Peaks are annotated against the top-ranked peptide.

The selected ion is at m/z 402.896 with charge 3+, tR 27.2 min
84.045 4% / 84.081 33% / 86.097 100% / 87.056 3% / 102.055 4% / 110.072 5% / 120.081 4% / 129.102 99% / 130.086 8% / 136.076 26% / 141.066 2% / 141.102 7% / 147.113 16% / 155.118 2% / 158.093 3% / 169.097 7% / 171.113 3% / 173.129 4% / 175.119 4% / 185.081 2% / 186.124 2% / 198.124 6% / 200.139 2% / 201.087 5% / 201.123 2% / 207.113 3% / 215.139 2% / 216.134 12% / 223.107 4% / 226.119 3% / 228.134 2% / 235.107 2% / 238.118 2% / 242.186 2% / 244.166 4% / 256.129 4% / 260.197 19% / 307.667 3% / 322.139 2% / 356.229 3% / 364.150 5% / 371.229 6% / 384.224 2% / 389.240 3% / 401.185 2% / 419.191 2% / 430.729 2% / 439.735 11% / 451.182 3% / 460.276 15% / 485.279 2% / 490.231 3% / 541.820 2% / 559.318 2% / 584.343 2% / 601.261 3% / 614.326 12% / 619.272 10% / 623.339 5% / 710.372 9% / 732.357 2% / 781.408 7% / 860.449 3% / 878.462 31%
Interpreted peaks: 147.113 (y1), 260.197 (y2), 389.240 (y3), 460.276 (y4), 623.339 (y5), 710.372 (y6), 781.408 (y7), 878.462 (y8), 439.735 (y8++), 201.123 (b2), 584.343 (b6), 129.102 (y1-H2O), 130.086 (y1-NH3), 242.186 (y2-H2O), 371.229 (y3-H2O), 860.449 (y8-H2O), 430.729 (y8-H2O++), 173.129 (a2), 141.102 (internal-PA-CO), 169.097 (internal-PA), 198.124 (internal-SK-H2O), 201.087 (internal-AE), 207.113 (internal-YA-CO), 216.134 (internal-SK), 235.107 (internal-YA), 238.118 (internal-PAS-H2O), 256.129 (internal-PAS), 322.139 (internal-ASY), 364.150 (internal-YAE), 384.224 (internal-SKPA), 419.191 (internal-PASY), 451.182 (internal-SYAE), 490.231 (internal-PASYA), 619.272 (internal-PASYAE), 84.045 (imm. E-H2O), 84.081 (imm. K-NH3), 86.097 (imm. L/I), 102.055 (imm. E), 136.076 (imm. Y)
Proposed sequence: LSKPASYAEIK, probability 0.99
Formula: C55H91N13O17; Monoisotopic mass: 1205.6656 Da; Cleavages seen: 9 of 10; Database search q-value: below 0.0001; From protein: Glyceraldehyde-3-phosphate dehydrogenase (gapdhs, A0A8C4DAI2); Protein positions: 289-299; Taxon: Dicentrarchus labrax; Neutral mass: 1205.666 Da; Order taken from the database: L1-S2

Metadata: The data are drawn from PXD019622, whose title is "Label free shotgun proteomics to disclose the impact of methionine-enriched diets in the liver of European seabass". Taxon: Dicentrarchus labrax. Experimental condition: material: liver; time: 85 days of feeding. Enzymatic digestion was performed using trypsin. The data come from Q Exactive.